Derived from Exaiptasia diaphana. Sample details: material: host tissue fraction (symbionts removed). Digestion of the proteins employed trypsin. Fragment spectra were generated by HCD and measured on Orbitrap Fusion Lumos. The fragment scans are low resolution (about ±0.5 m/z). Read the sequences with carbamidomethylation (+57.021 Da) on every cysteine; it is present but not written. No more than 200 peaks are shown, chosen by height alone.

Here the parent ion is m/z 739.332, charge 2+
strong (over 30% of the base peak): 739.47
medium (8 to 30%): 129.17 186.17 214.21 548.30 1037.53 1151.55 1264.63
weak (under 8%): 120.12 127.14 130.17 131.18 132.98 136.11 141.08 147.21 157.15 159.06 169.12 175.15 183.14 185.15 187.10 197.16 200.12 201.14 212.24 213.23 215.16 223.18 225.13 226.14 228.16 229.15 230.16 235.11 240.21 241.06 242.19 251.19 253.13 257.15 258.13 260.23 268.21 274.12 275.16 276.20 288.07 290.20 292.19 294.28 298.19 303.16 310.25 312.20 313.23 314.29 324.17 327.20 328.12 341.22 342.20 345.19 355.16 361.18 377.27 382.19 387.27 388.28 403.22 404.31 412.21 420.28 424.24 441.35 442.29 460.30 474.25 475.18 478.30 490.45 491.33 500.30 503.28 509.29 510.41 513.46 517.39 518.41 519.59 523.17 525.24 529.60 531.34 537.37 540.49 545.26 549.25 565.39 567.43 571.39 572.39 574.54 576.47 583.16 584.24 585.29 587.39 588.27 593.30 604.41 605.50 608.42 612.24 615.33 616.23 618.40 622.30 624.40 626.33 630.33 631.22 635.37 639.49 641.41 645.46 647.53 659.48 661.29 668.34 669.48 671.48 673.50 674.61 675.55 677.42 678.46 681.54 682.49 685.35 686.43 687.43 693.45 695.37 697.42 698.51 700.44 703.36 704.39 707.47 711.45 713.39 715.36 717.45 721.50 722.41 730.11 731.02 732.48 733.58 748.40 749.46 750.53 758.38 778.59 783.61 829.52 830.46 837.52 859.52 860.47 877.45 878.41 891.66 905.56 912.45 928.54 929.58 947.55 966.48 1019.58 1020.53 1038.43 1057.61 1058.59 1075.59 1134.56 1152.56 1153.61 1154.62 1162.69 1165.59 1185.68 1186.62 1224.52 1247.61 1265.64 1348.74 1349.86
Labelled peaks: 147.21 -> y1 +K; 276.20 -> y2 +E; 377.27 -> y3 +T; 491.33 -> y4 +N; 548.30 -> y5 +G; 677.42 -> y6 +E; 748.40 -> y7 +A; 877.45 -> y8 +E; 1037.53 -> y9 +C; 1151.55 -> y10 +N; 1264.63 -> y11 +L; 214.21 -> b2 +NV; 327.20 -> b3 +L; 441.35 -> b4 +N; 129.17 -> y1-H2O; 474.25 -> y4-NH3; 531.34 -> y5-NH3; 1134.56 -> y10-NH3; 1247.61 -> y11-NH3; 197.16 -> b2-NH3; 310.25 -> b3-NH3; 424.24 -> b4-NH3; 584.24 -> b5-NH3; 713.39 -> b6-NH3; 912.45 -> b8-H2O; 186.17 -> a2; 549.25 -> y5 isotope; 678.46 -> y6 isotope; 749.46 -> y7 isotope; 878.41 -> y8 isotope; 1038.43 -> y9 isotope; 1152.56 -> y10 isotope; 1265.64 -> y11 isotope
Sequence: NVLNCEAEGNTEK 99%
PTMs: only the fixed ones
Protein match: GB1/RHD3-type G domain-containing protein (A0A913XZX5)
Position in protein: 218-230
Species: Exaiptasia diaphana
Observed mass: 1476.649 Da
Residues the ladder does not order: N1-V2